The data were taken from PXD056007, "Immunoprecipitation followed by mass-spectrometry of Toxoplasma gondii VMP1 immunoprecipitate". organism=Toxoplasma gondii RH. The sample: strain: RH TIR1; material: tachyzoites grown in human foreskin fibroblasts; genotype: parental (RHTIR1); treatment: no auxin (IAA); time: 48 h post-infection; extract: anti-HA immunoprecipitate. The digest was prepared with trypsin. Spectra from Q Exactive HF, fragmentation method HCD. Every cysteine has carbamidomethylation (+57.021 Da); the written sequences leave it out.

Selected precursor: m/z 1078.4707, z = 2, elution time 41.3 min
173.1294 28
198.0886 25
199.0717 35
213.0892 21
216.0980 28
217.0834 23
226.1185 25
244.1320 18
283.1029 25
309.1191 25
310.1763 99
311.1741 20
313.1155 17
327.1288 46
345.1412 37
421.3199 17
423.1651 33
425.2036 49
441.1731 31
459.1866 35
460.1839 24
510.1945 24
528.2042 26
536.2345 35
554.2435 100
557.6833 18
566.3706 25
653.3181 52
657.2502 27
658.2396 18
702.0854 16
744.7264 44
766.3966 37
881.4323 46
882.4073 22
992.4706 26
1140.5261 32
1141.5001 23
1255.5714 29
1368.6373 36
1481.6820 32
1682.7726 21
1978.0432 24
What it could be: {"[+27.9949]-TSQNSELNNMQDLVEDYK": "70%", "TS[+27.9949]QNSELNNMQDLVEDYK": "10%", "T[+27.9949]SQNSELNNMQDLVEDYK": "10%"}
Organism: Homo sapiens | Measured neutral mass: 2154.927 Da
Interpreted peaks, taking the likeliest candidate: int SQ-H2O = 198.09; b2-H2O = 199.07; int SQ = 216.10; b2 = 217.08; y2 = 310.18; b3-H2O = 327.13; b3 = 345.14; y3 = 425.20; b4-H2O = 441.17; b4 = 459.19; b5-H2O = 528.20; y4-H2O = 536.23; y4 = 554.24; y5 = 653.32; b6-H2O = 657.25; b6-NH3 = 658.24; y6 = 766.40; y7 = 881.43; y8-NH3 = 992.47; y9 = 1140.53; y11 = 1368.64; y12 = 1481.68